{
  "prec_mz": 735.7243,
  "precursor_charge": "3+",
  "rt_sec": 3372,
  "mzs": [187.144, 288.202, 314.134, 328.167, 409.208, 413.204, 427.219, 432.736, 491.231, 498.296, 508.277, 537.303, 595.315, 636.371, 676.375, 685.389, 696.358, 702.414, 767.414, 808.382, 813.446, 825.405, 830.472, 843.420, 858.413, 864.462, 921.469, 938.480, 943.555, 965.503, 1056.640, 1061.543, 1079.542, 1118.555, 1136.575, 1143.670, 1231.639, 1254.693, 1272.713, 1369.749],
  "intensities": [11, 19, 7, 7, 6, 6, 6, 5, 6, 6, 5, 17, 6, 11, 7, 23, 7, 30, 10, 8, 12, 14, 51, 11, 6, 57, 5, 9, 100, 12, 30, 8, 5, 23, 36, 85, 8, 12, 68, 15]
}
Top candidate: TIANNVTELIGNTPMVYLNK 90%
PTMs: none
Elemental formula: C97H161N25O31S
Monoisotopic mass: 2204.1511 Da
Mass error: -0.0 ppm
Cleavages seen: 8 of 19
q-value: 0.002
Protein match: Cysteine synthase (A6XGU9)
Position in protein: 15-34
Observed mass: 2204.151 Da
Ions assigned: 537.303 -> y4; 636.371 -> y5; 767.414 -> y6; 864.462 -> y7; 432.736 -> y7^2; 965.503 -> y8; 1079.542 -> y9; 1136.575 -> y10; 843.420 -> b8; 1061.543 -> y9-18; 1118.555 -> y10-18; 1231.639 -> y11-18; 595.315 -> b6-18; 696.358 -> b7-18; 825.405 -> b8-18; 187.144 -> a2; 328.167 -> int. PMV; 491.231 -> int. PMVY

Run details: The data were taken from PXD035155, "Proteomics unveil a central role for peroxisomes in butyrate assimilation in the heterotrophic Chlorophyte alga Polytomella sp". Derived from Polytomella sp. SAG 198.80. Experimental condition: strain: SAG 198.80; material: cells; medium: HAP medium with acetate (1 gC/L); time: exponential growth phase. Protease used: trypsin. The mass spectrometer was Q Exactive HF.